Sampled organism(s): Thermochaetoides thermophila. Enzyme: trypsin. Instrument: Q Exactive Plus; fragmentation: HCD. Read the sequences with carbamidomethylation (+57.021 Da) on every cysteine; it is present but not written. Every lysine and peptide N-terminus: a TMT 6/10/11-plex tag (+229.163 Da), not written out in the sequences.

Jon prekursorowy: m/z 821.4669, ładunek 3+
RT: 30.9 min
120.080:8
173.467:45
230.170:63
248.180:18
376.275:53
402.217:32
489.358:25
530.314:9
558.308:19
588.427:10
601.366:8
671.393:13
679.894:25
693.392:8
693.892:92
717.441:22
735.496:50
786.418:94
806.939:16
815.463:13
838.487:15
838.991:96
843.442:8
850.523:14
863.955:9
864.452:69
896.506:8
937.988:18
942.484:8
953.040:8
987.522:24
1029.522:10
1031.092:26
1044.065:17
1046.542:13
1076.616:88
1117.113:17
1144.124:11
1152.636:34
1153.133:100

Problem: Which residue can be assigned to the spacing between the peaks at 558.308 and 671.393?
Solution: That is a gap of 113.085, so it matches leucine or isoleucine (L/I) (residue mass 113.084).

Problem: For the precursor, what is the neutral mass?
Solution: 2461.379 Da, which is the difference m/z − 1.00728 multiplied by 3.

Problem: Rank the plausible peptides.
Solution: GDGVIDGWKPEDFVIK
Posterior probability: 99%

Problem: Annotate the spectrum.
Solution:
ion	m/z
y1	376.28
y2	489.36
y3	588.43
y4	735.50
y5	850.52
y7	1076.62
y8^2	717.44
y10^2	838.99
y11^2	896.51
y12^2	953.04
y14^2	1031.09
b2	402.22
b4	558.31
b5	671.39
b6	786.42
b7	843.44
b8	1029.52
b9^2	693.89
b11^2	806.94
b12^2	864.45
b13^2	937.99
b14^2	987.52
b15^2	1044.07
a4	530.31
precursor-H2O^3	815.46
int(GWK)	601.37
imm. F	120.08
intact tag	230.17

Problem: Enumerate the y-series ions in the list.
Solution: y1, y2, y3, y4, y5, y7, y8, y10, y11, y12 and y14.